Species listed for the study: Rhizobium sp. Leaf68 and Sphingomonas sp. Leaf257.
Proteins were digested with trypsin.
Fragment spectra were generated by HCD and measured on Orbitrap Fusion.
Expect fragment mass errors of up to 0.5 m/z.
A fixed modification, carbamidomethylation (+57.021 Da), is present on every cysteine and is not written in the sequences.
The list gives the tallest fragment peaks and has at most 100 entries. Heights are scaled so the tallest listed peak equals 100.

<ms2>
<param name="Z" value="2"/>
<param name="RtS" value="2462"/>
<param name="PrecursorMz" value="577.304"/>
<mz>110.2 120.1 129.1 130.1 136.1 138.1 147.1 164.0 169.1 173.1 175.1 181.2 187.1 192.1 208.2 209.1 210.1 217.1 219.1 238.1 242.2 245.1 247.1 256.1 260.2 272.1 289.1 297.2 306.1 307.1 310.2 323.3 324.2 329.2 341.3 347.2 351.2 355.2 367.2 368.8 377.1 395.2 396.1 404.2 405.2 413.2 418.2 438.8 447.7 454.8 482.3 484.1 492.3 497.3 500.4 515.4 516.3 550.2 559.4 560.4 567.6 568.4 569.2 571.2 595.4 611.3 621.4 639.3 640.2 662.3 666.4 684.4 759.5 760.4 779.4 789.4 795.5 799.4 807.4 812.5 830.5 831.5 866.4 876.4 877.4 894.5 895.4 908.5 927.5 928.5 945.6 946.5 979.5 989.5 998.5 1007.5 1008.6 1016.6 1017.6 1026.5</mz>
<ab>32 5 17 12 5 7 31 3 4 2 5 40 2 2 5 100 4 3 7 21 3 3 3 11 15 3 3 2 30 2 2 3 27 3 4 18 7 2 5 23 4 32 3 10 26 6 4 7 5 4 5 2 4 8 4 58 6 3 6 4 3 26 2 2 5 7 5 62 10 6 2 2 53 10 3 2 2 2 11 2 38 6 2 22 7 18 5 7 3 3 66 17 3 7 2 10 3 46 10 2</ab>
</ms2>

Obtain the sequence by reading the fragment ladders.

Charge 2+ and m/z 577.304 put the neutral mass of the precursor at 1152.593 Da.

The y ions, taken from the C-terminus, build up from water plus a proton (19.018):
y1 147.1: +128.1 = K/Q
y2 260.2: +113.1 = L/I
y3 347.2: +87.0 = S
y4 418.2: +71.0 = A
y5 515.4: +97.2 = P
y6 662.3: +146.9 = F
y7 759.5: +97.2 = P
y8 830.5: +71.0 = A
y9 945.6: +115.1 = D
y10 1016.6: +71.0 = A
Taking the last y ion from MH+ leaves 137.0 = H

b ladder, read from the N-terminal end, beginning with a proton (1.007):
b2 209.1: +208.1 = a gap, perhaps A + H
b3 324.2: +115.1 = D
b4 395.2: +71.0 = A
b5 492.3: +97.1 = P
b6 639.3: +147.0 = F
b8 807.4: +168.1 = a gap, perhaps A + P
b9 894.5: +87.1 = S
b10 1007.5: +113.0 = L/I
From the end of the b ladder to the whole peptide (MH+, less water): 128.1 = K/Q

The assignment is HADAPFPASIK, and calculation gives its mass as 1152.593 Da. Telling L from I or K from Q takes more than these masses.

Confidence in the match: very strong
Interpreted peaks:
immonium F: 120.1
y1-H2O: 129.1
y1: 147.1
a2: 181.2
b2: 209.1
y2-H2O: 242.2
y2: 260.2
b3-H2O: 306.1
b3: 324.2
y3-H2O: 329.2
y3: 347.2
a4: 367.2
b7++: 368.8
b4-H2O: 377.1
b4: 395.2
b4 isotope: 396.1
b8++: 404.2
y4: 418.2
b5: 492.3
y5-H2O: 497.3
y5: 515.4
y5 isotope: 516.3
p-H2O++: 568.4
a6: 611.3
b6-H2O: 621.4
b6: 639.3
b6 isotope: 640.2
y6: 662.3
y7: 759.5
y7 isotope: 760.4
a8: 779.4
b8-H2O: 789.4
b8: 807.4
y8-H2O: 812.5
y8: 830.5
y8 isotope: 831.5
a9: 866.4
b9-H2O: 876.4
b9-H2O isotope: 877.4
b9: 894.5
b9 isotope: 895.4
y9-H2O: 927.5
y9-NH3: 928.5
y9: 945.6
y9 isotope: 946.5
a10: 979.5
b10-H2O: 989.5
y10-H2O: 998.5
b10: 1007.5
b10 isotope: 1008.6
y10: 1016.6
y10 isotope: 1017.6